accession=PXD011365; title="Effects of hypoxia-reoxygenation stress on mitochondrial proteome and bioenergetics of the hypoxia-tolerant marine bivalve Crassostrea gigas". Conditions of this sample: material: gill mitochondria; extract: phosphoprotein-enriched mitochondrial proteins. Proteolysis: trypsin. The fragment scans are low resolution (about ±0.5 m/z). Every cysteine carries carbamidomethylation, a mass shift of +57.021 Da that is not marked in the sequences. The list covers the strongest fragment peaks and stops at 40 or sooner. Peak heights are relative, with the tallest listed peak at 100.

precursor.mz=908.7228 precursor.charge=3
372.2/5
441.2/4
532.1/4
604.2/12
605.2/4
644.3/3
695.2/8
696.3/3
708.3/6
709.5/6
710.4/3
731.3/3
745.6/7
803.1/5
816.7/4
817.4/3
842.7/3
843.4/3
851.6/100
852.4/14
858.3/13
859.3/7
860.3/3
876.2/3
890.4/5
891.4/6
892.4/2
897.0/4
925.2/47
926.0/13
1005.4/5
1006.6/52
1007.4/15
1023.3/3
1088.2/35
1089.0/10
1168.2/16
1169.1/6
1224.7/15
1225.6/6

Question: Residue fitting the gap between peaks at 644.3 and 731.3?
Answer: The gap amounts to 87.0; the matching residue is serine (S) at residue mass 87.0.

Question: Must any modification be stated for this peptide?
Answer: Yes, modified as follows: oxidation on M2.

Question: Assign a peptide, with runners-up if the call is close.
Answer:
#1 EM[Oxidation]LCYYFPDASNNDEKSPVSEGR: secure

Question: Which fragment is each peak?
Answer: y16++ 851.6, y18++ 1006.6, y17++ 925.2, y19++ 1088.2, y20++ 1168.2, y21++ 1224.7, b6-H2O 858.3, b5-H2O 695.2, b6-H2O 13C 859.3, b7-H2O 1005.4, b3-H2O 372.2, b4-H2O 532.1, b5-H2O 13C 696.3, b7 1023.3, b6 876.2, y6 644.3, y7 731.3

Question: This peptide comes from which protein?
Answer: Uncharacterized protein (CGI_10006577, K1RC37), residues 520 to 542; the same sequence is also encoded elsewhere (other genes: 5).

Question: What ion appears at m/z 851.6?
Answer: That peak, m/z 851.6, is y16++: the last 16 residues (PDASNNDEKSPVSEGR), charge 2+.